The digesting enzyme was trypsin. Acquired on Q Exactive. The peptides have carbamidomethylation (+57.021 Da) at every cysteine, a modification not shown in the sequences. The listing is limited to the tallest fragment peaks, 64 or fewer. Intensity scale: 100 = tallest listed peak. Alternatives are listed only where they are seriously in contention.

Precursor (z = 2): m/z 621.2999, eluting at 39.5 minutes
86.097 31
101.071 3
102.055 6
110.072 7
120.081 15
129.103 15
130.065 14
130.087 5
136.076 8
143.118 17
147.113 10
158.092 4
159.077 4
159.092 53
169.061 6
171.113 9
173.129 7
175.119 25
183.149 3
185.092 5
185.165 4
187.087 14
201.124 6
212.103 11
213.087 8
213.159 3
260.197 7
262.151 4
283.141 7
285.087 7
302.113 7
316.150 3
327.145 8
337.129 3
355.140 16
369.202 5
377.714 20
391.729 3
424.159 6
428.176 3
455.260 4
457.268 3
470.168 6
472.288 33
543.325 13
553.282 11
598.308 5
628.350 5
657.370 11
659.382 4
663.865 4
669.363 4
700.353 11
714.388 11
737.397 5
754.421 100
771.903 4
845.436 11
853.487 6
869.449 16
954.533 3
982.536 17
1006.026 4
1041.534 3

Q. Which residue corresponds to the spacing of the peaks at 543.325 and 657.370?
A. Delta = 114.045; match: asparagine (N) (residue mass 114.043).

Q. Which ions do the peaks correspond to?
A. 754.421 is y7 | 159.092 is imm(W) | 472.288 is y4 | 86.097 is imm(L/I) | 175.119 is y1 | 377.714 is y7²⁺ | 869.449 is y8 | 355.140 is b3-H2O | 543.325 is y5 | 212.103 is internal-PN | 657.370 is y6 | 213.087 is internal-DP | 173.129 is internal-LS-CO | 302.113 is internal-WD | 283.141 is internal-PNA | 102.055 is a1 | 201.124 is internal-LS | 169.061 is b2-H2O | 470.168 is b4-H2O | 369.202 is y7-NH3²⁺ | 737.397 is y7-NH3 | 185.092 is internal-DP-CO | 159.077 is a2 | 455.260 is y4-NH3 | 158.092 is y1-NH3 | 262.151 is y2

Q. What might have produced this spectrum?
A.
1. EGWDPNAPLSR, probability 99%

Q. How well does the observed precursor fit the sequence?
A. With a calculated m/z of 621.2991, the error comes to +1.3 ppm.

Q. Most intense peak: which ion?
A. m/z 754.421 = y7; the last 7 residues (PNAPLSR), charge 1+.

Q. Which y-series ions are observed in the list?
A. y1, y2, y4, y5, y6, y7 and y8.